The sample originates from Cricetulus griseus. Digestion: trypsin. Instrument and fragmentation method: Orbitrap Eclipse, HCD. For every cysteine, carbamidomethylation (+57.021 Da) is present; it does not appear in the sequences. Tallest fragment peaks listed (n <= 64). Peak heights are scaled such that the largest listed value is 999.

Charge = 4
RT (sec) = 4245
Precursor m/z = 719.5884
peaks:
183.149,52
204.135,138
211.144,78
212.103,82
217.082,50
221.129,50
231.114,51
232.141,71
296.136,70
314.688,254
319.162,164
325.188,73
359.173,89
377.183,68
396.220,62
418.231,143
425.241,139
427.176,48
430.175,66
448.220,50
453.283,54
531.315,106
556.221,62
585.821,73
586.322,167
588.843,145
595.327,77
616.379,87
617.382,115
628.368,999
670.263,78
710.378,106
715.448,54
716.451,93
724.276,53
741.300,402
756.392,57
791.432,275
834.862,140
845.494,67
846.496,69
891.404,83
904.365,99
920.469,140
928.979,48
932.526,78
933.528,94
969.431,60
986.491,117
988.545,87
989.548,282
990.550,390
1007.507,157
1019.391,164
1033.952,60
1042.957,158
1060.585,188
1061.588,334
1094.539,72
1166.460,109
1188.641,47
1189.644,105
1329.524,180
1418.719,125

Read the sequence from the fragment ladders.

Neutral precursor mass: 2874.324 Da, from m/z 719.5884 at charge 4+.

Stepping through the y ions from the C-terminus, beginning from water plus a proton (19.018):
y2 204.135: +185.117 = a gap that fits G + K (order open)
y3 319.162: +115.027 = D
y4 418.231: +99.069 = V
y5 531.315: +113.084 = L/I
y6 628.368: +97.053 = P
y7 791.432: +163.064 = Y
y8 920.469: +129.037 = E
y9 1007.507: +87.038 = S
y10 1094.539: +87.032 = S
y(n) 1418.719: +324.180 = an unassigned stretch
From the final y ion to the full peptide (MH+): 1456.61 = an unassigned stretch

The b ladder begins at 1.007 (a proton) and is read from the N-terminus:
b(n) 296.136: +295.129 = an unassigned stretch
b(n) 427.176: +131.040 = M
b(n) 556.221: +129.045 = E
b(n) 670.263: +114.042 = N
b(n) 741.300: +71.037 = A
b(n) 904.365: +163.065 = Y
b(n) 1019.391: +115.026 = D
b(n) 1166.460: +147.069 = F
b(n) 1329.524: +163.064 = Y

Across the two ladders, b 1329.524 to the complement of y 1418.719: 128.10 = K

The steps fix <295.129>MENAYDFYK<324.180>SSEYPLVD<185.117>, where a mass stands for residues that they leave open. L = Leu or Ile.

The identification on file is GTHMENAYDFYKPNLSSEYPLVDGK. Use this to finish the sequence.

The gap of 295.129 is GTH, calculated 295.128.
The gap of 324.180 is PNL, calculated 324.180.
The gap of 185.117 is GK, calculated 185.116.
The peptide's calculated mass is 2874.317 Da.

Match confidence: 0.99
Peak annotations:
- 183.149: internal PL-CO
- 204.135: y2
- 211.144: internal PL
- 212.103: internal PN
- 217.082: internal SE
- 296.136: b3
- 314.688: y6++
- 319.162: y3
- 325.188: internal PNL
- 396.220: y7++
- 418.231: y4
- 425.241: internal PLVD
- 427.176: b4
- 453.283: internal KPNL
- 531.315: y5
- 556.221: b5
- 628.368: y6
- 670.263: b6
- 724.276: b7-NH3
- 741.300: b7
- 791.432: y7
- 834.862: b14++
- 891.404: b15++
- 904.365: b8
- 920.469: y8
- 928.979: y16++
- 969.431: b17-H2O++
- 986.491: y17++
- 1007.507: y9
- 1019.391: b9
- 1033.952: b18-H2O++
- 1042.957: b18++
- 1094.539: y10
- 1166.460: b10
- 1329.524: b11
- 1418.719: y13